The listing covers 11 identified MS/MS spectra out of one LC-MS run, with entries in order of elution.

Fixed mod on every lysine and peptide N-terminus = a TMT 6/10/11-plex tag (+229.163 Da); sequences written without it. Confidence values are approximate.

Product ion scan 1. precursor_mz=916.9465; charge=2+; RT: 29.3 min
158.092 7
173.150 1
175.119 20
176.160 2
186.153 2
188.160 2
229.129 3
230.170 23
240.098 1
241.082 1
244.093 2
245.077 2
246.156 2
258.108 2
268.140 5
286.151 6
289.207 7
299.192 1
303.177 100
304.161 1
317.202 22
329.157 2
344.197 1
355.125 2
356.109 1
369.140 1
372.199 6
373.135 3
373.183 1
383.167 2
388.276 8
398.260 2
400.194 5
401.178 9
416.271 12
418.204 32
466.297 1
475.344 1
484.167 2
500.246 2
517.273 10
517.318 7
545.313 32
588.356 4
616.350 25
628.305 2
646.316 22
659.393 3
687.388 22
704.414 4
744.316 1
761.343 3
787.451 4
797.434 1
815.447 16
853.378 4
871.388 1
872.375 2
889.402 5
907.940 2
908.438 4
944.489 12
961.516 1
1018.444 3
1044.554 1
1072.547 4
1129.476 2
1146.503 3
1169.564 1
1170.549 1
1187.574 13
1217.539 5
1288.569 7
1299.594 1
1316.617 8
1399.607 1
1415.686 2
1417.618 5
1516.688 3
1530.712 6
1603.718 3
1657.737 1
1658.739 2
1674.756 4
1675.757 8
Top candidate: SVEAAQEQDEVDGAR
Match confidence: confident, 99%
Competing matches: none close
Modified residues: only the fixed ones | Precursor mass error: +1.8 ppm | Matched intensity: 89% | Bond coverage: 14 of 14 | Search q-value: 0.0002
Fragment ions: y1 175.119, y2 246.156, y3 303.177, y4 418.204, y5 517.273, y6 646.316, y7 761.343, y8 889.402, y9 1018.444, y10 1146.503, y11 1217.539, y12 1288.569, y13 1417.618, y14 1516.688, b1 317.202, b2 416.271, b3 545.313, b4 616.350, b5 687.388, b6 815.447, b7 944.489, b8 1072.547, b9 1187.574, b10 1316.617, b11 1415.686, b12 1530.712, y1-NH3 158.092, y2-NH3 229.129, y3-NH3 286.151, y4-H2O 400.194, y4-NH3 401.178, y5-NH3 500.246, y6-H2O 628.305, y7-NH3 744.316, y8-H2O 871.388, y8-NH3 872.375, y10-NH3 1129.476, y13-H2O 1399.607, b2-H2O 398.260, b6-H2O 797.434, b9-H2O 1169.564, b9-NH3 1170.549, b10-NH3 1299.594, a1 289.207, a2 388.276, a3 517.318, a4 588.356, a5 659.393, a6 787.451, a8 1044.554, precursor-H2O^2 907.940, precursor-NH3^2 908.438, internal QE-H2O 240.098, internal QD 244.093, internal DE 245.077, internal QE 258.108, internal EQD-H2O 355.125, internal EQD 373.135, whole tag 230.170

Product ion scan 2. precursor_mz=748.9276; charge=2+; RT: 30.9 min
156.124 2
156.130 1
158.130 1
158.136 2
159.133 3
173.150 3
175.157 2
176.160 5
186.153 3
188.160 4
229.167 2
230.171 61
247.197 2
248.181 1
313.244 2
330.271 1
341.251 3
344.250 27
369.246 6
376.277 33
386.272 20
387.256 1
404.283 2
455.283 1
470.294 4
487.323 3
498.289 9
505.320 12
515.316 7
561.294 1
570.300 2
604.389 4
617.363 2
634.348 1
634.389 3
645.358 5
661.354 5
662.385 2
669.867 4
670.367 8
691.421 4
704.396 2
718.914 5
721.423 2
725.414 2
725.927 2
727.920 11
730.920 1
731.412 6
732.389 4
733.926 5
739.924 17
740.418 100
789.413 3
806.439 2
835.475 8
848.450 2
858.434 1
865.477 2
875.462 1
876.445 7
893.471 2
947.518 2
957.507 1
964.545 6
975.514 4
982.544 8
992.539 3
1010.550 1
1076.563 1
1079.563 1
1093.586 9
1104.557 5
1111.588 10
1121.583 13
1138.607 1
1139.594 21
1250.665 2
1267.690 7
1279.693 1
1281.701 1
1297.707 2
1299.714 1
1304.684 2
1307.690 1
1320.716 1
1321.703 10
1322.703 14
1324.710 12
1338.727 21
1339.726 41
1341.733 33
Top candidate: REFSGSVEK
Match confidence: confident, 99%
Competing matches: none close
Modified residues: only the fixed ones | Precursor mass error: +0.4 ppm | Matched intensity: 55% | Bond coverage: 7 of 8 | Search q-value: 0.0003 | Source protein: Annexin B9 (AnxB9, P22464)
Fragment ions: y1 376.277, y2 505.320, y3 604.389, y4 691.421, y6 835.475, y7 982.544, y8 1111.588, b1 386.272, b2 515.316, b3 662.385, b5 806.439, b6 893.471, b7 992.539, b8 1121.583, b8^2 561.294, y8-H2O 1093.586, b2-NH3 498.289, b3-NH3 645.358, b4-H2O 731.412, b4-NH3 732.389, b5-NH3 789.413, b6-H2O 875.462, b6-NH3 876.445, b7-NH3 975.514, b8-NH3 1104.557, a2 487.323, a3 634.389, a6 865.477, a7 964.545, precursor-H2O^2 739.924, precursor-NH3^2 740.418, whole tag 230.171

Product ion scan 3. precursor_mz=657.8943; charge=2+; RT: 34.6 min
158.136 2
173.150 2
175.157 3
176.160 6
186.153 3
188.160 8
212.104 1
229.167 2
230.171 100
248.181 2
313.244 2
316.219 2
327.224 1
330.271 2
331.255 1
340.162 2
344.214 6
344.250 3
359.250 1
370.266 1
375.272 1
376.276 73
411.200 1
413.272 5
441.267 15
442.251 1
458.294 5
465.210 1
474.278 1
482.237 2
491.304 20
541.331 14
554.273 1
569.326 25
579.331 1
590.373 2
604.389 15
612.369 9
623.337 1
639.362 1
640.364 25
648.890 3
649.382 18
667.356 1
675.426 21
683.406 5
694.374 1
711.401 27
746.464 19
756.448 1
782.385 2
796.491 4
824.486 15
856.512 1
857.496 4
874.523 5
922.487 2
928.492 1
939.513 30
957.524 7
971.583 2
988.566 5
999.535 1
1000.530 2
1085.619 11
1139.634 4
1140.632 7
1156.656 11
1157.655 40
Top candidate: PNQAAIDK
Match confidence: fairly confident, 90%
Competing matches: none close
Modified residues: only the fixed ones | Precursor mass error: +2.4 ppm | Matched intensity: 75% | Bond coverage: 7 of 7
Fragment ions: y1 376.276, y2 491.304, y3 604.389, y4 675.426, y5 746.464, y6 874.523, y7 988.566, b1 327.224, b2 441.267, b3 569.326, b4 640.364, b5 711.401, b6 824.486, b7 939.513, y1-NH3 359.250, y2-NH3 474.278, y6-H2O 856.512, y6-NH3 857.496, b4-NH3 623.337, b5-NH3 694.374, b7-NH3 922.487, a2 413.272, a3 541.331, a4 612.369, a5 683.406, a6 796.491, precursor-H2O^2 648.890, precursor-NH3^2 649.382, whole tag 230.171

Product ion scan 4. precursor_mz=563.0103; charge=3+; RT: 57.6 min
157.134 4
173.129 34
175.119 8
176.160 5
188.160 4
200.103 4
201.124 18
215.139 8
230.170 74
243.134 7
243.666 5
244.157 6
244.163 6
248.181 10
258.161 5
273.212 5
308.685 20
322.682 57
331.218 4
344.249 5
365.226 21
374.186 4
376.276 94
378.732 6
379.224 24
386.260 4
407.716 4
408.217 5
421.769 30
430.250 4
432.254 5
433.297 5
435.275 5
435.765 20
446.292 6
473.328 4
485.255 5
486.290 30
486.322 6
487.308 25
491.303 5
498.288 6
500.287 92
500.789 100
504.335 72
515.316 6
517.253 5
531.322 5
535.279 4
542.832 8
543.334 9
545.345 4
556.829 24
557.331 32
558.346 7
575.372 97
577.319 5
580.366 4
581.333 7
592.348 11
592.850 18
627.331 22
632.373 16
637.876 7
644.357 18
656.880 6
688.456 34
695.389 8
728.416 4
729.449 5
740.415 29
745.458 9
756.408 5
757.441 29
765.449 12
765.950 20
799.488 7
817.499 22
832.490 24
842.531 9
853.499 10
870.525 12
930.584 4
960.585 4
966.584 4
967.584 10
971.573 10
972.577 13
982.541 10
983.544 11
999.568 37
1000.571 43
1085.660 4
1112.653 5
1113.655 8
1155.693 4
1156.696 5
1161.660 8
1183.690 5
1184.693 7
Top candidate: REELIELAQK
Match confidence: confident, 99%
Competing matches: none close
Modified residues: only the fixed ones | Precursor mass error: +0.5 ppm | Matched intensity: 70% | Bond coverage: 8 of 9 | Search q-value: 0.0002 | Source protein: Short-chain dehydrogenase/reductase 3 (Ldsdh1, Q8SWZ9)
Fragment ions: y1 376.276, y2 504.335, y3 575.372, y4 688.456, y5 817.499, y6 930.584, b2 515.316, b2^2 258.161, b3 644.357, b3^2 322.682, b4 757.441, b4^2 379.224, b5 870.525, b5^2 435.765, b6 999.568, b6^2 500.287, b7 1112.653, b7^2 556.829, b8 1183.690, b8^2 592.348, y2-H2O 486.322, y2-NH3 487.308, y2-NH3^2 244.157, y3-NH3 558.346, y5-H2O 799.488, y8-NH3 1155.693, b2-NH3 498.288, b3-NH3 627.331, b4-NH3 740.415, b5-NH3 853.499, b6-NH3 982.541, a4 729.449, a5 842.531, a6 971.573, precursor-NH3^3 557.331, internal AQ 200.103, internal EL-CO 215.139, internal EL 243.134, whole tag 230.170, b6^2+i 500.789, a6+i 972.577, b6-NH3+i 983.544, b6+i 1000.571, y8-NH3+i 1156.696, b8+i 1184.693

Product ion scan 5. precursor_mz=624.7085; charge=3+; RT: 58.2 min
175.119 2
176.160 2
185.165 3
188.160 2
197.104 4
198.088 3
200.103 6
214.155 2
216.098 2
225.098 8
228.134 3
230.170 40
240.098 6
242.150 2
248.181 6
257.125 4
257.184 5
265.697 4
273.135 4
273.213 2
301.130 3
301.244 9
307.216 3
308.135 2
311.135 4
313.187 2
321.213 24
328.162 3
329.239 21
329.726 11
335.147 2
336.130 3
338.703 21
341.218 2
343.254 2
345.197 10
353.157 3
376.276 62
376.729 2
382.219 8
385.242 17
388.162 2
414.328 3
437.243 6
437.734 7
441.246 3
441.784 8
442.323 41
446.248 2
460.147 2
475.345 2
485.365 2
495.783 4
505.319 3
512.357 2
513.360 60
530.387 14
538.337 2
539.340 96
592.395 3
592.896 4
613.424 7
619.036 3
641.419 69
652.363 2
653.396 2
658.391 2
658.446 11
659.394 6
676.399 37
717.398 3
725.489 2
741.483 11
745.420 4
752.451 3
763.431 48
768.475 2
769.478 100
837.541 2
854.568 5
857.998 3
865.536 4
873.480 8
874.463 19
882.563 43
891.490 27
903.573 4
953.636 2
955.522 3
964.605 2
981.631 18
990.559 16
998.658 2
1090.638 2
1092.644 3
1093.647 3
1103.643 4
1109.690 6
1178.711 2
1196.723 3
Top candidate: VIAQQLVQSHYK
Match confidence: confident, 99%
Competing matches: none close
Modified residues: only the fixed ones | Precursor mass error: +0.1 ppm | Matched intensity: 82% | Bond coverage: 11 of 11 | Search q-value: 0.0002 | Source protein: LD21067p (PAPLA1, Q9VLS7)
Fragment ions: y1 376.276, y2 539.340, y3 676.399, y3^2 338.703, y4 763.431, y4^2 382.219, y5 891.490, y5^2 446.248, y6 990.559, y6^2 495.783, y7 1103.643, b1 329.239, b2 442.323, b3 513.360, b4 641.419, b5 769.478, b6 882.563, b7 981.631, b8 1109.690, b9 1196.723, y4-H2O 745.420, y5-H2O 873.480, y5-NH3 874.463, y5-H2O^2 437.243, y5-NH3^2 437.734, b5-NH3 752.451, b6-NH3 865.536, b7-NH3 964.605, b9-H2O 1178.711, b10-H2O^2 658.391, a1 301.244, a2 414.328, a3 485.365, a4 613.424, a5 741.483, a6 854.568, a7 953.636, precursor-NH3^3 619.036, internal SH-CO 197.104, internal QS-H2O 198.088, internal AQ 200.103, internal QL-CO 214.155, internal QS 216.098, internal SH 225.098, internal VQ 228.134, internal QL 242.150, internal QQ 257.125, internal HY-CO 273.135, internal HY 301.130, internal IAQ 313.187, internal AQQ 328.162, internal QSH-H2O 335.147, internal QLV 341.218, internal QSH 353.157, internal SHY 388.162, internal IAQQ 441.246, whole tag 230.170

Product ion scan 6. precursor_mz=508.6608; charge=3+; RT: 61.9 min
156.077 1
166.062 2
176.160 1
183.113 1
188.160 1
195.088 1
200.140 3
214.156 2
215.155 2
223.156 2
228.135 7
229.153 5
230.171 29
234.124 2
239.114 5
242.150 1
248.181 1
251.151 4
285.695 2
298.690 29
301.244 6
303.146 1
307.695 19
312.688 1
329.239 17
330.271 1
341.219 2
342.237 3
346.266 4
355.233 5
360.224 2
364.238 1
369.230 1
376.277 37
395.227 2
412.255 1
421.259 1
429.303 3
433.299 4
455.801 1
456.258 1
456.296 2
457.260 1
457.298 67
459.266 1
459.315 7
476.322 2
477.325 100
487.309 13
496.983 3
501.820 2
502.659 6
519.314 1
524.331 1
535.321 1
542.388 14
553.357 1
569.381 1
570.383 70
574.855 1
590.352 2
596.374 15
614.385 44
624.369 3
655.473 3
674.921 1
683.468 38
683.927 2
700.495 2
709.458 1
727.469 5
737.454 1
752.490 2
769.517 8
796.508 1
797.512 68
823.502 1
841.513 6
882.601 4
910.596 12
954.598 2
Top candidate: VQILNIHTK
Match confidence: confident, 99%
Competing matches: none close
Modified residues: only the fixed ones | Precursor mass error: +0.3 ppm | Matched intensity: 89% | Bond coverage: 8 of 8 | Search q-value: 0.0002
Fragment ions: y1 376.277, y2 477.325, y3 614.385, y3^2 307.695, y4 727.469, y4^2 364.238, y5 841.513, y5^2 421.259, y6 954.598, b1 329.239, b2 457.298, b3 570.383, b4 683.468, b5 797.512, b6 910.596, b7^2 524.331, b8^2 574.855, y2-H2O 459.315, y3-H2O 596.374, y3-H2O^2 298.690, y4-H2O 709.458, y4-H2O^2 355.233, y5-H2O 823.502, y5-H2O^2 412.255, b3-NH3 553.357, a1 301.244, a2 429.303, a3 542.388, a4 655.473, a5 769.517, a6 882.601, precursor-H2O^3 502.659, internal LN-CO 200.140, internal QI-CO 214.156, internal IH-CO 223.156, internal LN 228.135, internal HT 239.114, internal QI 242.150, internal IH 251.151, internal ILN 341.219, whole tag 230.171

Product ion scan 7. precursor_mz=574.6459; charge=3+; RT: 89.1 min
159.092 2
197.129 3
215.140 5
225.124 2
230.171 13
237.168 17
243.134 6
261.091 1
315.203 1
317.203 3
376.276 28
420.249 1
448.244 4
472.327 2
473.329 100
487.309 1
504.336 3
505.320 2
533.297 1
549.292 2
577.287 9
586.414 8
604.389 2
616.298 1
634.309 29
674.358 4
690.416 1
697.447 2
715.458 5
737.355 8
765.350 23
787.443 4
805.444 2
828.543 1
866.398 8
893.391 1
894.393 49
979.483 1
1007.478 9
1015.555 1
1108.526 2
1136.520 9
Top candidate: SMEGMELELPK
Match confidence: confident, 99%
Competing matches: none close
Modified residues: only the fixed ones | Precursor mass error: +0.8 ppm | Matched intensity: 92% | Bond coverage: 10 of 10 | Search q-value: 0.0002
Fragment ions: y1 376.276, y2 473.329, y2^2 237.168, y3 586.414, y4 715.458, y5 828.543, b1 317.203, b2 448.244, b3 577.287, b4 634.309, b5 765.350, b6 894.393, b7 1007.478, b8 1136.520, y4-H2O 697.447, b4-H2O 616.298, a2 420.249, a3 549.292, a5 737.355, a6 866.398, a7 979.483, a8 1108.526, internal EL-CO 215.140, internal EL-H2O 225.124, internal EL 243.134, internal ME 261.091, whole tag 230.171

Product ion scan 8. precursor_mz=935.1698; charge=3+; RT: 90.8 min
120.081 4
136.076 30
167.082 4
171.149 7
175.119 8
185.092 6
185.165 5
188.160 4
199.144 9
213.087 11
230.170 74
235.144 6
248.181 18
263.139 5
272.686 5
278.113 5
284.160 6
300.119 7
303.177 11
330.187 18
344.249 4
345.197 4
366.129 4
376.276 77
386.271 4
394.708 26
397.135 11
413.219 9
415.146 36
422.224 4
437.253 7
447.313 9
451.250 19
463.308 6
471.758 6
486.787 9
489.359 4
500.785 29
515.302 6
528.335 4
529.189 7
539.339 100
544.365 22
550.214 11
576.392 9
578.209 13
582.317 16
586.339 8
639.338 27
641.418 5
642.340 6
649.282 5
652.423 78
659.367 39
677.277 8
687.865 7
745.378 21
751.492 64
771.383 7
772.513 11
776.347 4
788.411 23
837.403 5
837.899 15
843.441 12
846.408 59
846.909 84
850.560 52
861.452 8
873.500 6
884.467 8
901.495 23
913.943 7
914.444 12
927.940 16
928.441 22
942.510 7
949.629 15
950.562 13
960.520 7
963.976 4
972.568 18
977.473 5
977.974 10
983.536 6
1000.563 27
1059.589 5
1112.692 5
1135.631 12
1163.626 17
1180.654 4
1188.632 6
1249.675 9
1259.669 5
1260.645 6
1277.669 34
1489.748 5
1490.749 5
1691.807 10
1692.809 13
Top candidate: RGTDEIVYNPDSDYVVVIYK
Match confidence: confident, 99%
Competing matches: none close
Modified residues: only the fixed ones | Precursor mass error: +1.1 ppm | Matched intensity: 80% | Bond coverage: 16 of 19 | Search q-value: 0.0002
Fragment ions: y1 376.276, y2 539.339, y3 652.423, y4 751.492, y5 850.560, y6 949.629, y7 1112.692, b1 386.271, b4 659.367, b4^2 330.187, b5 788.411, b5^2 394.708, b6 901.495, b6^2 451.250, b7 1000.563, b7^2 500.785, b8 1163.626, b8^2 582.317, b9 1277.669, b9^2 639.338, b10^2 687.865, b11 1489.748, b11^2 745.378, b13 1691.807, b13^2 846.408, b14^2 927.940, b15^2 977.473, b4-NH3 642.340, b5-NH3 771.383, b6-NH3 884.467, b7-NH3 983.536, b9-H2O 1259.669, b9-NH3 1260.645, b13-H2O^2 837.403, b13-NH3^2 837.899, a6 873.500, a7 972.568, a8 1135.631, a9 1249.675, internal VV-CO 171.149, internal PD-CO 185.092, internal VV 199.144, internal PD 213.087, internal VY-CO 235.144, internal VY 263.139, internal YN 278.113, internal PDS 300.119, internal SDY 366.129, internal PDSD 415.146, internal PDSDY 578.209, internal PDSDYV 677.277, Y immonium 136.076, whole tag 230.170, b13^2+i 846.909, b14^2+i 928.441, b15^2+i 977.974, b11+i 1490.749, b13+i 1692.809

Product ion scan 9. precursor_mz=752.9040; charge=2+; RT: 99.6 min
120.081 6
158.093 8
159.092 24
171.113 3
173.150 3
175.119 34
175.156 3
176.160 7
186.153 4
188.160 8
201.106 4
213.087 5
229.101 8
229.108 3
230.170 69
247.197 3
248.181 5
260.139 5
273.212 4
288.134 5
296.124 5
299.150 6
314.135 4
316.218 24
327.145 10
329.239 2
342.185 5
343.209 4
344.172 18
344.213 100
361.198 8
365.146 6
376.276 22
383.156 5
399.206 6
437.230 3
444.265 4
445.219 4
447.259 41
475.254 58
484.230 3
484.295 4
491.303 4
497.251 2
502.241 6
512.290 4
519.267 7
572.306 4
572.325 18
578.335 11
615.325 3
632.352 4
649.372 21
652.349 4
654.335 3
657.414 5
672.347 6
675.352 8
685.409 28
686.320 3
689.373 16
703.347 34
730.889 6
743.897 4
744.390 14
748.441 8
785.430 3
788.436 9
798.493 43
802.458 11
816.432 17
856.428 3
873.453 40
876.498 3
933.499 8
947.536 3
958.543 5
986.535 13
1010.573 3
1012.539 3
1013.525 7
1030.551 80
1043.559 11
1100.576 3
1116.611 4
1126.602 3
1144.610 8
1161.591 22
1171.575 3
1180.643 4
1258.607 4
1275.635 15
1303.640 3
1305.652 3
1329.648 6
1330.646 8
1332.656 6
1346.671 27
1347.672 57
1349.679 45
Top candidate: NMPMLGLGTWR
Match confidence: confident, 99%
Competing matches: none close
Modified residues: only the fixed ones | Precursor mass error: +2.7 ppm | Matched intensity: 63% | Bond coverage: 10 of 10 | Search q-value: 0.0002 | Source protein: AT08919p (Ar7, Q8T492)
Fragment ions: y1 175.119, y2 361.198, y4 519.267, y5 632.352, y6 689.373, y7 802.458, y8 933.499, y9 1030.551, y10 1161.591, b1 344.213, b2 475.254, b3 572.306, b4 703.347, b5 816.432, b6 873.453, b7 986.535, b8 1043.559, b9 1144.610, y1-NH3 158.093, y2-NH3 344.172, y3-NH3 445.219, y4-NH3 502.241, y5-NH3 615.325, y6-NH3 672.347, y7-NH3 785.430, y9-H2O 1012.539, y9-NH3 1013.525, b4-NH3 686.320, b6-NH3 856.428, b9-H2O 1126.602, a1 316.218, a2 447.259, a4 675.352, a5 788.436, a7 958.543, a9 1116.611, precursor-H2O^2 743.897, precursor-NH3^2 744.390, internal LG 171.113, internal MP-CO 201.106, internal MP 229.101, internal TW-CO 260.139, internal TW 288.134, internal PML 342.185, internal PMLG 399.206, internal PMLGL 512.290, W immonium 159.092, whole tag 230.170
Probable second peptide in the scan: DVQILPDTSLAQVASDK (3+, m/z 753.43): y1 376.276, b2 444.265, y2 491.303, b3 572.325, y3 578.335, y4 649.372, b4 685.409, y5 748.441, b5 798.493, y6 876.498, y7 947.536, b7 1010.573

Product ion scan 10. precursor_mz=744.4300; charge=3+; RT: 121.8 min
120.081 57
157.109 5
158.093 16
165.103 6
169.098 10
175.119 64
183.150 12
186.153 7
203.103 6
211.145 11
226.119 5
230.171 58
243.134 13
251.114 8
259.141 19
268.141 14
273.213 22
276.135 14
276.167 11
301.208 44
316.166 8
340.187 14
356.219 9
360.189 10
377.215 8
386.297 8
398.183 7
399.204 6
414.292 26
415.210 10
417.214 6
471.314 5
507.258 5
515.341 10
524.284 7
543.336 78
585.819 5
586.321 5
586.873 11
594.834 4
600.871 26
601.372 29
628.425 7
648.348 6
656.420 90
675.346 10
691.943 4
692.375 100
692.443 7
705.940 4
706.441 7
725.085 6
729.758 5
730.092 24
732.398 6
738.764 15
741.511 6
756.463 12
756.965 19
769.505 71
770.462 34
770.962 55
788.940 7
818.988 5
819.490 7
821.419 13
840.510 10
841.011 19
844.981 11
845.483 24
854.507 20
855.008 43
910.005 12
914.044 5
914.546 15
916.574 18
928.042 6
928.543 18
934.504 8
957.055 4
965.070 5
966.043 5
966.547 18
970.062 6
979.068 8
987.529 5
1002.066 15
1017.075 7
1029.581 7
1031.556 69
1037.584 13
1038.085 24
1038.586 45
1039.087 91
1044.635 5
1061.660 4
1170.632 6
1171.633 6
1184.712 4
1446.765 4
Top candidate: ALELLFQRPLEPAFTTR
Match confidence: confident, 99%
Competing matches: none close
Modified residues: only the fixed ones | Precursor mass error: +0.2 ppm | Matched intensity: 67% | Bond coverage: 16 of 16 | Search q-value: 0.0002 | Source protein: Prophenoloxidase (MoxGM95, Q9GV29)
Fragment ions: y1 175.119, y2 276.167, y3 377.215, y4 524.284, y6 692.375, y7 821.419, y8 934.504, y9 1031.556, y14^2 844.981, y16^2 966.043, b1 301.208, b2 414.292, b3 543.336, b4 656.420, b5 769.505, b6 916.574, b7 1044.635, b8^2 600.871, b10^2 705.940, b11^2 770.462, b12^2 818.988, b13^2 854.507, b14^2 928.042, y1-H2O 157.109, y1-NH3 158.093, y2-NH3 259.141, y3-NH3 360.189, y4-NH3 507.258, y6-NH3 675.346, y10-NH3 1170.632, y10-NH3^2 585.819, a1 273.213, a2 386.297, a3 515.341, a4 628.425, a5 741.511, precursor-NH3^3 738.764, internal PA 169.098, internal PL-CO 183.150, internal TT 203.103, internal PL 211.145, internal LE 243.134, internal FQ 276.135, internal PAF 316.166, internal PLE 340.187, internal LEL 356.219, internal PAFT 417.214, F immonium 120.081, whole tag 230.171, y10-NH3^2+i 586.321, b8^2+i 601.372, b10^2+i 706.441, b11^2+i 770.962, b12^2+i 819.490, y10-NH3+i 1171.633

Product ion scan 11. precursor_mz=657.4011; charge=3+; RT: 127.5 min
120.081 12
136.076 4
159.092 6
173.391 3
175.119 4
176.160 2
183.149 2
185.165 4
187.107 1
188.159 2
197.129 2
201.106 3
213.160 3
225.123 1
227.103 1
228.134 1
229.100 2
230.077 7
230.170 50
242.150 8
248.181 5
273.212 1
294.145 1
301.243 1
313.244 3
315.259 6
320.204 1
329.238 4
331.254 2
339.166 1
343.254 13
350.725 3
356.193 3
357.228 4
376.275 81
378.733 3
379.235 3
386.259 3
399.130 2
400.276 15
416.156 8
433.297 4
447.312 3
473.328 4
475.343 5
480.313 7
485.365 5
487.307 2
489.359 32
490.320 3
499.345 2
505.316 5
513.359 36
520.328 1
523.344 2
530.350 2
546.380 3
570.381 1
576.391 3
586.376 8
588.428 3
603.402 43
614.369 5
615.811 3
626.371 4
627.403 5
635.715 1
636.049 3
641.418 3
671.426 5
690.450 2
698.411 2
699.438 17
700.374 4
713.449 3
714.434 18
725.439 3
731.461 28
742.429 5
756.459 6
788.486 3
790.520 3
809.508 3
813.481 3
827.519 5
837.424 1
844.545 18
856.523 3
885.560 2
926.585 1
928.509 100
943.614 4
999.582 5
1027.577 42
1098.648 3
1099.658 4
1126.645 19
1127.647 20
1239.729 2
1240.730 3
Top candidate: IGIWGGDVVLQNLK
Match confidence: confident, 99%
Competing matches: none close
Modified residues: only the fixed ones | Precursor mass error: +2.5 ppm | Matched intensity: 76% | Bond coverage: 13 of 13 | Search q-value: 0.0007 | Source protein: Intermembrane lipid transfer protein Vps13 (Vps13, A1Z713)
Fragment ions: y1 376.275, y2 489.359, y3 603.402, y4 731.461, y5 844.545, y6 943.614, b1 343.254, b2 400.276, b3 513.359, b4 699.438, b5 756.459, b6 813.481, b7 928.509, b8 1027.577, b9 1126.645, b10 1239.729, y3-NH3 586.376, y4-H2O 713.449, y4-NH3 714.434, y5-NH3 827.519, y6-NH3 926.585, a1 315.259, a3 485.365, a8 999.582, a9 1098.648, internal VL-CO 185.165, internal VL 213.160, internal NL 228.134, internal GGD 230.077, internal LQ 242.150, internal LQN 356.193, internal WGGD 416.156, W immonium 159.092, whole tag 230.170, b9+i 1127.647, b10+i 1240.730

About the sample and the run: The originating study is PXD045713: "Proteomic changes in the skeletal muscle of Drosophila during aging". The sample under study is from Drosophila melanogaster. Sample details: run type: fraction series; strain: w1118; material: thorax (skeletal muscle), male; mixed conditions: age 1 week and 8 weeks; fraction: 15. Protease: trypsin. Acquired on Orbitrap Fusion with HCD.